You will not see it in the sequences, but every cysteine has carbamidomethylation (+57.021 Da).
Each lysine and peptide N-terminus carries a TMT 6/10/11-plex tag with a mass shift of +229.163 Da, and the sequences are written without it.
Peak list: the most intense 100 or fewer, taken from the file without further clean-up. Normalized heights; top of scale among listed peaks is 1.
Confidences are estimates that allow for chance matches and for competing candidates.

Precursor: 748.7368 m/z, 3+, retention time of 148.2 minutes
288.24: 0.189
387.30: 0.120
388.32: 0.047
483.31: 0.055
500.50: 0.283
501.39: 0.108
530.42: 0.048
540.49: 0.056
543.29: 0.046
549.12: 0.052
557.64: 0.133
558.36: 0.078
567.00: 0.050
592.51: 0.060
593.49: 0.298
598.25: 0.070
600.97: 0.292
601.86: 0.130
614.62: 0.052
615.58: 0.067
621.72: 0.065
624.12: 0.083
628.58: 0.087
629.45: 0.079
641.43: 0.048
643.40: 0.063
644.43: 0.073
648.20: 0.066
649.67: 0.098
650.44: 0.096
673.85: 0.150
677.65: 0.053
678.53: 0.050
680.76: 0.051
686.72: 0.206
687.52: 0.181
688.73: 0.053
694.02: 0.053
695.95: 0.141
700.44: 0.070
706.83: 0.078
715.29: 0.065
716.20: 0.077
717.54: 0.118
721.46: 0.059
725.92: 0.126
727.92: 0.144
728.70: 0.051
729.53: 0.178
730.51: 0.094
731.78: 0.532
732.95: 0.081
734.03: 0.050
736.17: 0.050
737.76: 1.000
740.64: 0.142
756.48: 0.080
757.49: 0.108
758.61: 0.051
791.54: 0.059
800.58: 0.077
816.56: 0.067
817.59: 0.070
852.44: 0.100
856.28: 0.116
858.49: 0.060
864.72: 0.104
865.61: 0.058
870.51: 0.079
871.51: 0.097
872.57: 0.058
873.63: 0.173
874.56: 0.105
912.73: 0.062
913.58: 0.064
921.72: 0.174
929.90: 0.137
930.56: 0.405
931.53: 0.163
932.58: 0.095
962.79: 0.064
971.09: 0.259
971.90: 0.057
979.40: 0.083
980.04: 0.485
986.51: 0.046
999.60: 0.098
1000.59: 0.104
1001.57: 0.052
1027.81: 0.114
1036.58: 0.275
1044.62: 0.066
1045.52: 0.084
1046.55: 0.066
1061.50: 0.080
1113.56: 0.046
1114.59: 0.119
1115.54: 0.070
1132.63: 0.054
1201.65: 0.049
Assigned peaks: [(288.24, "y2"), (387.30, "y3"), (628.58, "y5"), (729.53, "y6"), (816.56, "y7"), (873.63, "y8"), (930.56, "y9"), (1044.62, "y10"), (858.49, "y16++"), (643.40, "b3"), (756.48, "b4"), (870.51, "b5"), (999.60, "b6"), (686.72, "b10++"), (1114.59, "y11-NH3"), (852.44, "b5-H2O"), (500.50, "y4 or b6++"), (730.51, "y6 isotope"), (874.56, "y8 isotope"), (931.53, "y9 isotope"), (1115.54, "y11-NH3 isotope")]
Best match: IWNLNENSNGGSTQLVLR (0.99)
PTMs: only the fixed ones; Elemental formula: C94[13C]4H159N28[15N]O31; Error: +1.1 ppm; Share of listed intensity explained: 24%; Backbone bonds with an ion: 13 of 17; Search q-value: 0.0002; Order not shown by the fragments: I1-W2, N7-S8, Q14-L15, L17-R18

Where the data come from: Sampled organism(s): Homo sapiens. The protease used was trypsin. Tandem mass spectra were obtained on Orbitrap Fusion Lumos by means of CID fragmentation. Expect fragment mass errors of up to 0.5 m/z.